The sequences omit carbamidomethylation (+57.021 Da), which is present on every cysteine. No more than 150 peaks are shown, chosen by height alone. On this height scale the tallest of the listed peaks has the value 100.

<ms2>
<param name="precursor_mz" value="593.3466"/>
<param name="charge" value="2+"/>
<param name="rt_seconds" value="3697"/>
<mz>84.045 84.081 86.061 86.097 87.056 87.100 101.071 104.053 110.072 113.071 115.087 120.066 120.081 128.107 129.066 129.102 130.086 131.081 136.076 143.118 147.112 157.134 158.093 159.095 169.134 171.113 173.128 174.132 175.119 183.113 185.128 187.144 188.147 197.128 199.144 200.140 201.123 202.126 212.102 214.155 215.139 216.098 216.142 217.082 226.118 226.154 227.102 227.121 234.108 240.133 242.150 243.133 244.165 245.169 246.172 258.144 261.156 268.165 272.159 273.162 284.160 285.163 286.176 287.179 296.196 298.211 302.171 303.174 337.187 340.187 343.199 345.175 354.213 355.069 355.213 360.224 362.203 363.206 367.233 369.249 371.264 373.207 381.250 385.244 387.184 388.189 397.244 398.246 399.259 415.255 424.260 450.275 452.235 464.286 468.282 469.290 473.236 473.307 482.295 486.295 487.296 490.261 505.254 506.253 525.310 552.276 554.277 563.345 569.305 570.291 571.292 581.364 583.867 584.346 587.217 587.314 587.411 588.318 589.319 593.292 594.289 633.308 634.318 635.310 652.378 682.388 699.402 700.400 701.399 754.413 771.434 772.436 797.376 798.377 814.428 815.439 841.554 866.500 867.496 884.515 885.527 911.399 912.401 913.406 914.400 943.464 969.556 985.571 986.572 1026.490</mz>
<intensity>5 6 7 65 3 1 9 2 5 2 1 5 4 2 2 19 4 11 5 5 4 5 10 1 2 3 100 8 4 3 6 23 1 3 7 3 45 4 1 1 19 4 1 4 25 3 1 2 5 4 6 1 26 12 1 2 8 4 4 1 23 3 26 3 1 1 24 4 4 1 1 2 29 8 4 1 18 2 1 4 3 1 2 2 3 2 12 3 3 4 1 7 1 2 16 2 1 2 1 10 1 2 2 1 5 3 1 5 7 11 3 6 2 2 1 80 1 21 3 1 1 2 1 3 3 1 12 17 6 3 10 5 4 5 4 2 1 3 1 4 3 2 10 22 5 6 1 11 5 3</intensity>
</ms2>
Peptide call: TVTIAIPQKNT
ID confidence: 99%
Formula: C52H92N14O17
Calculated monoisotopic mass: 1184.6765 Da
Error: +1.8 ppm
Backbone bonds with an ion: 9 of 10
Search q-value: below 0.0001
Protein: Aldehyde dehydrogenase domain-containing protein (NEMVEDRAFT_v1g179476, A7RLS5)
Position in protein: 513-523
Stretches of unproven order: T1-V2
Assigned peaks:
* 84.045 = immonium Q-NH3
* 84.081 = immonium K-NH3
* 86.097 = immonium L/I
* 87.056 = immonium N
* 87.100 = immonium L/I isotope
* 101.071 = immonium Q
* 120.066 = y1
* 157.134 = int IA-CO
* 173.128 = a2
* 174.132 = a2 isotope
* 183.113 = b2-H2O
* 185.128 = int IA
* 187.144 = int TI-CO
* 188.147 = int TI-CO isotope
* 197.128 = int TI-H2O
* 201.123 = b2
* 202.126 = b2 isotope
* 215.139 = int TI
* 216.098 = y2-H2O
* 216.142 = int TI isotope
* 217.082 = y2-NH3
* 226.118 = int PQ
* 227.121 = int PQ isotope
* 234.108 = y2
* 268.165 = int TIA-H2O
* 284.160 = b3-H2O
* 285.163 = b3-H2O isotope
* 286.176 = int TIA
* 287.179 = int TIA isotope
* 298.211 = int IAI
* 302.171 = b3
* 303.174 = b3 isotope
* 345.175 = y3-NH3
* 354.213 = int PQK
* 355.213 = int PQK isotope
* 362.203 = y3
* 363.206 = y3 isotope
* 385.244 = int VTIA
* 397.244 = b4-H2O
* 398.246 = b4-H2O isotope
* 399.259 = int TIAI
* 415.255 = b4
* 468.282 = b5-H2O
* 469.290 = b5-H2O isotope
* 473.236 = y4-NH3
* 486.295 = b5
* 487.296 = b5 isotope
* 490.261 = y4
* 525.310 = b10-NH3 2+
* 569.305 = y5-H2O
* 570.291 = y5-NH3
* 571.292 = y5-NH3 isotope
* 581.364 = b6-H2O
* 584.346 = parent-H2O 2+
* 587.314 = y5
* 588.318 = y5 isotope
* 589.319 = y5 2nd isotope
* 682.388 = y6-H2O
* 700.400 = y6
* 701.399 = y6 isotope
* 754.413 = y7-NH3
* 771.434 = y7
* 772.436 = y7 isotope
* 866.500 = y8-H2O
* 867.496 = y8-H2O isotope
* 884.515 = y8
* 985.571 = y9
* 986.572 = y9 isotope

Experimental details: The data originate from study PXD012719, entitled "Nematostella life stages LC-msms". The sample material stems from Nematostella vectensis. Proteolysis: trypsin. Instrument: Q Exactive (fragmentation by HCD).